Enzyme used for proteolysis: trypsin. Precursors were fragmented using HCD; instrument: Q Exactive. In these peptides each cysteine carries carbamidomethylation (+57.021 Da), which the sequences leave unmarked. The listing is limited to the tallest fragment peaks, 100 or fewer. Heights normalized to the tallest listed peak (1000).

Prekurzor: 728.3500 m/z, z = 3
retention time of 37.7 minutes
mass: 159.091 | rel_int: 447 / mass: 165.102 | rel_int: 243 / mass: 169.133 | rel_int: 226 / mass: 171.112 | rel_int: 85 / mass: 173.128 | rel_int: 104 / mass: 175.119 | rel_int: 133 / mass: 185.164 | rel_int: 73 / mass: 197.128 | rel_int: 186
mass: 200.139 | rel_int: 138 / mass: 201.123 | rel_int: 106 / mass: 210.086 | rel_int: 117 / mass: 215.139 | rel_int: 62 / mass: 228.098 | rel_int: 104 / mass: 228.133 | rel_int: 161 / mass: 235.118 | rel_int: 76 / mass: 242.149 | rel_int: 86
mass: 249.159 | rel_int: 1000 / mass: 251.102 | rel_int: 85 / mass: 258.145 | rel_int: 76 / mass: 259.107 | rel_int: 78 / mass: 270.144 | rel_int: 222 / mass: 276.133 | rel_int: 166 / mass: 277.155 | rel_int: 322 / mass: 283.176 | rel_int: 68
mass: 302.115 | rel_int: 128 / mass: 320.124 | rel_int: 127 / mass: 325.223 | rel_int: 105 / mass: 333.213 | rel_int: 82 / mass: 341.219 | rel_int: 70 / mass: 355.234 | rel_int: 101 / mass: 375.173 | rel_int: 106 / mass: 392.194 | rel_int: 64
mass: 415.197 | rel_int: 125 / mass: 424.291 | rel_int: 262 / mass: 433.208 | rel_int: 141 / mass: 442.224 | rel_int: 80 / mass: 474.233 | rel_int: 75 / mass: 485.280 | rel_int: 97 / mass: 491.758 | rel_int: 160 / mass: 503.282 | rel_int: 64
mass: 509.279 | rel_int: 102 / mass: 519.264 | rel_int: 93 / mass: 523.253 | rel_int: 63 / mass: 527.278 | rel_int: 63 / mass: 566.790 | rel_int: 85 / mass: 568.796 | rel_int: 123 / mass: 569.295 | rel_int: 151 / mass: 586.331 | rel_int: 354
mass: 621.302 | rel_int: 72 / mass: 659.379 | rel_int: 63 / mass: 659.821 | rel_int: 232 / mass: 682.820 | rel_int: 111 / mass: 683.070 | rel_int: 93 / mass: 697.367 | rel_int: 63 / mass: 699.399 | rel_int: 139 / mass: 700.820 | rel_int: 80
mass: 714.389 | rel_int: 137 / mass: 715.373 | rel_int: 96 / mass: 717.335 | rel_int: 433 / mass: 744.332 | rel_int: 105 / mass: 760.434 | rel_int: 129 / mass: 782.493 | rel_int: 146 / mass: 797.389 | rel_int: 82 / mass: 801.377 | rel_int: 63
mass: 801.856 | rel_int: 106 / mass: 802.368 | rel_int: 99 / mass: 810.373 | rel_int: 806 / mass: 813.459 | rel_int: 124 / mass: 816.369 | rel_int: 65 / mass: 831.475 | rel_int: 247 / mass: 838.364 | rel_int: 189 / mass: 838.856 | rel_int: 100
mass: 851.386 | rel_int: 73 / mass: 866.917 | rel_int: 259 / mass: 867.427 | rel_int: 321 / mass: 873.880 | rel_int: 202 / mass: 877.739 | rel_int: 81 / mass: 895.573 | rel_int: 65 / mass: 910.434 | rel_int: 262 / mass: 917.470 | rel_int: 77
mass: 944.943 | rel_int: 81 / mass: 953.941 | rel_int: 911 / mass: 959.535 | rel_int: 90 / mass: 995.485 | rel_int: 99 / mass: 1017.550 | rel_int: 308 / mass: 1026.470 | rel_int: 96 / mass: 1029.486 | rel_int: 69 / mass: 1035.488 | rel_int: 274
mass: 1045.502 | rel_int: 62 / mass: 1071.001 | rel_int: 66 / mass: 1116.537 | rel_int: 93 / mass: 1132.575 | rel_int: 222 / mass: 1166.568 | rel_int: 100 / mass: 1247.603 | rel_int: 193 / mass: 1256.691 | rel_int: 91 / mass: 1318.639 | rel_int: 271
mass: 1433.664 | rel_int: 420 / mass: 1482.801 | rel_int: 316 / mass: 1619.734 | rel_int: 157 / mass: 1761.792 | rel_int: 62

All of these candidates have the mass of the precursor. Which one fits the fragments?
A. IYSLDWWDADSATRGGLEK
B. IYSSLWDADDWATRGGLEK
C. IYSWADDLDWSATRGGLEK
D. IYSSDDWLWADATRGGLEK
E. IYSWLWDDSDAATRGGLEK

B, namely IYSSLWDADDWATRGGLEK.

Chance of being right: 99%
Fragment matches: 159.091 (immonium W), 171.112 (int(GL)), 173.128 (int(SL-CO)), 201.123 (int(SL)), 228.133 (int(GGL)), 249.159 (a2), 251.102 (int(YS)), 258.145 (y2-H2O), 277.155 (b2), 302.115 (int(WD)), 415.197 (int(LWD)), 433.208 (b4-H2O), 474.233 (int(SSLW)), 503.282 (y5), 509.279 (y9²⁺), 566.790 (y10²⁺), 659.379 (y6), 659.821 (y12²⁺), 717.335 (y13²⁺), 760.434 (y7), 801.377 (y14-H2O²⁺), 801.856 (y14-NH3²⁺), 810.373 (y14²⁺), 813.459 (y8-H2O), 831.475 (y8), 866.917 (y15²⁺), 910.434 (y16²⁺), 944.943 (y17-H2O²⁺), 953.941 (y17²⁺), 1017.550 (y9), 1026.470 (y18-H2O²⁺), 1035.488 (y18²⁺), 1132.575 (y10), 1247.603 (y11), 1318.639 (y12), 1433.664 (y13), 1619.734 (y14)